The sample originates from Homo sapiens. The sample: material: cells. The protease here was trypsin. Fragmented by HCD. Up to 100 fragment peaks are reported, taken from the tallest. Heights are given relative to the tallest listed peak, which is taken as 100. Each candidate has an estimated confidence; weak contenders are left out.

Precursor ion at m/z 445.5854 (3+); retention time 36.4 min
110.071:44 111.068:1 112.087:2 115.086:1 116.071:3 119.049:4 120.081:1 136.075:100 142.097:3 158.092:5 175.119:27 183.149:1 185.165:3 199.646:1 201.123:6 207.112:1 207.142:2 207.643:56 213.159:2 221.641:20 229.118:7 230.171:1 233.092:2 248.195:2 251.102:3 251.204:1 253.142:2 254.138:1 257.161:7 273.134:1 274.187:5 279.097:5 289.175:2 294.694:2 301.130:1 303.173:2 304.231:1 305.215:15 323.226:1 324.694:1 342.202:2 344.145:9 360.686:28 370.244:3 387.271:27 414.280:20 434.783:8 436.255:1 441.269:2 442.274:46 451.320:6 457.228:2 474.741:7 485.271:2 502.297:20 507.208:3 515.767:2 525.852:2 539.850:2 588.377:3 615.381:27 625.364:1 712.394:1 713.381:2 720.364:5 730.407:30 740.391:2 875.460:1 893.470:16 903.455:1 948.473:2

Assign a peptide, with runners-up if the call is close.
{"(tmtpro)-HYDLDLVR": 0.99}

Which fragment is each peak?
{"110.071": "imm. H", "112.087": "imm. R-NH3", "136.075": "imm. Y", "158.092": "y1-NH3", "175.119": "y1", "185.165": "internal LV-CO", "201.123": "internal DL-CO", "213.159": "internal LV", "221.641": "b1²⁺", "229.118": "internal DL", "251.102": "internal YD-CO", "257.161": "y2-NH3", "274.187": "y2", "279.097": "internal YD", "303.173": "b2²⁺", "305.215": "cleaved tag", "342.202": "internal LDL", "344.145": "internal DLD", "360.686": "b3²⁺", "370.244": "y3-NH3", "387.271": "y3", "414.280": "a1", "441.269": "internal LDLV", "442.274": "b1", "457.228": "internal DLDL", "474.741": "b5²⁺", "485.271": "y4-NH3", "502.297": "y4", "507.208": "internal YDLD", "615.381": "y5", "712.394": "y6-H2O", "713.381": "y6-NH3", "720.364": "b3", "730.407": "y6", "875.460": "y7-H2O", "893.470": "y7", "948.473": "b5"}

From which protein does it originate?
N-acylethanolamine-hydrolyzing acid amidase (NAAA, Q02083), residues 54 to 61.

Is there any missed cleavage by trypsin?
Missed sites: 0.